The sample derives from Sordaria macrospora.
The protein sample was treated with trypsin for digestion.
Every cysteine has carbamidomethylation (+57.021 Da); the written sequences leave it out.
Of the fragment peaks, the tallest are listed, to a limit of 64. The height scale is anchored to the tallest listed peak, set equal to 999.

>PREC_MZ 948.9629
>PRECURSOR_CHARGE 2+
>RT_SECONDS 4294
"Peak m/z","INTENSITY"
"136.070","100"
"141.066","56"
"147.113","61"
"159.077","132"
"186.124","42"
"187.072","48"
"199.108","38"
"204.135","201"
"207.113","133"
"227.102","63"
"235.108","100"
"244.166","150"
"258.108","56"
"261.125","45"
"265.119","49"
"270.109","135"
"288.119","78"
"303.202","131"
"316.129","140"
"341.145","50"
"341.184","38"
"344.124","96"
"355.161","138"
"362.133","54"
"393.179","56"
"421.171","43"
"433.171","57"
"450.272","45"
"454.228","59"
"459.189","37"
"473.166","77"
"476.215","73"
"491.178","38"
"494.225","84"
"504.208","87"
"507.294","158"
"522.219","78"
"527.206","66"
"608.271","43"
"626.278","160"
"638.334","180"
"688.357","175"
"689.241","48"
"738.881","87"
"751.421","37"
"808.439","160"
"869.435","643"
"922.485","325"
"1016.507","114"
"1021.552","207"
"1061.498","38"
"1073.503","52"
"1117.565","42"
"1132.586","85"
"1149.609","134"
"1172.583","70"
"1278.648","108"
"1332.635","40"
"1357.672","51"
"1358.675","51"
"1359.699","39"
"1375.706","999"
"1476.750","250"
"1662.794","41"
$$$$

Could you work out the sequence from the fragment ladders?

The precursor is at m/z 948.9629, its charge is 2+, and its neutral mass is 1895.911 Da.

y ladder from the C-terminus, baseline water + proton = 19.018:
y1 147.113: +128.095 = K
y2 204.135: +57.022 = G
y3 303.202: +99.067 = V
y4 450.272: +147.070 = F
y5 507.294: +57.022 = G
y6 638.334: +131.040 = M
y7 751.421: +113.087 = L/I
y8 808.439: +57.018 = G
y9 922.485: +114.046 = N
y10 1021.552: +99.067 = V
y11 1149.609: +128.057 = Q
y12 1278.648: +129.039 = E
y13 1375.706: +97.058 = P
y14 1476.750: +101.044 = T
Last y ion to MH+: 420.17 = a gap (residues unknown)

b fragments, read from the N-terminus, starting with one proton (1.007):
b2 235.108: +234.101 = a gap that could be A + Y, or F + S, or H + P
b? 421.171: +186.063 = a gap that could be W, or A + D, or E + G
b? 522.219: +101.048 = T

Reading, N- to C-terminus: [234.101 Da][186.063 Da]TPEQVNGLMGFVGK (unresolved stretches are given as masses). Any L could be I.

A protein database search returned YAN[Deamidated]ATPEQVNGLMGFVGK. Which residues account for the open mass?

- YA: calculated 234.100, observed 234.101
- N[Deamidated]A: calculated 186.064, observed 186.063
Calculated mass 1895.909 Da; observed 1895.911 Da.

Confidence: very strong, 98%
Identified fragments: 147.113 (y1) | 159.077 (internal AN[Deamidated]-CO) | 186.124 (y2-H2O) | 187.072 (internal AN[Deamidated]) | 199.108 (internal TP) | 204.135 (y2) | 207.113 (a2) | 227.102 (internal PE) | 235.108 (b2) | 258.108 (internal EQ) | 270.109 (internal N[Deamidated]AT-H2O) | 288.119 (internal N[Deamidated]AT) | 303.202 (y3) | 355.161 (internal PEQ) | 393.179 (a4) | 421.171 (b4) | 450.272 (y4) | 454.228 (internal PEQV) | 494.225 (a5) | 504.208 (b5-H2O) | 507.294 (y5) | 522.219 (b5) | 638.334 (y6) | 688.357 (y13++) | 738.881 (y14++) | 751.421 (y7) | 808.439 (y8) | 922.485 (y9) | 1021.552 (y10) | 1132.586 (y11-NH3) | 1149.609 (y11) | 1278.648 (y12) | 1358.675 (y13-NH3) | 1375.706 (y13) | 1476.750 (y14)